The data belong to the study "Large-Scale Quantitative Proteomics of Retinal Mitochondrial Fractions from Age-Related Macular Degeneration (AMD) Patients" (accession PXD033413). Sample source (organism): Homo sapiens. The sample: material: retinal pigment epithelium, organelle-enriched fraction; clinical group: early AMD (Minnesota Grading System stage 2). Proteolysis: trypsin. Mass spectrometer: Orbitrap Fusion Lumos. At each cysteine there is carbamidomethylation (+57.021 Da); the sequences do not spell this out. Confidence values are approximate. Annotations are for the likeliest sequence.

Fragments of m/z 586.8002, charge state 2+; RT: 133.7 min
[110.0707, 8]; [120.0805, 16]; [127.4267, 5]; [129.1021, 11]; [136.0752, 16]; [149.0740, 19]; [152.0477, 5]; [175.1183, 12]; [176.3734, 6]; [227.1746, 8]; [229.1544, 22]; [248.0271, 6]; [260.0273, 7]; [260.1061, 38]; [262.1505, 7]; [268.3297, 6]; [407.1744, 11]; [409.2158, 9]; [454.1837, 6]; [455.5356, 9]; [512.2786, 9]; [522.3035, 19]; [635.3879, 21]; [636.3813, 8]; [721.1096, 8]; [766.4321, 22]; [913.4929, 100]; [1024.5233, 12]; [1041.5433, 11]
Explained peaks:
ion	m/z
y7	913.4929
b2	260.1061
y6	766.4321
y5	635.3879
y4	522.3035
imm F	120.0805
y8-NH3	1024.5233
y1	175.1183
y8	1041.5433
b3	407.1744
y3	409.2158
y8-H2O++	512.2786
internal LL	227.1746
y2	262.1505
Match: MQFMLLFSR (prob. 99%)
PTMs: none
Monoisotopic mass: 1171.5882 Da
Precursor mass error: -2.0 ppm
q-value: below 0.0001
Species: Homo sapiens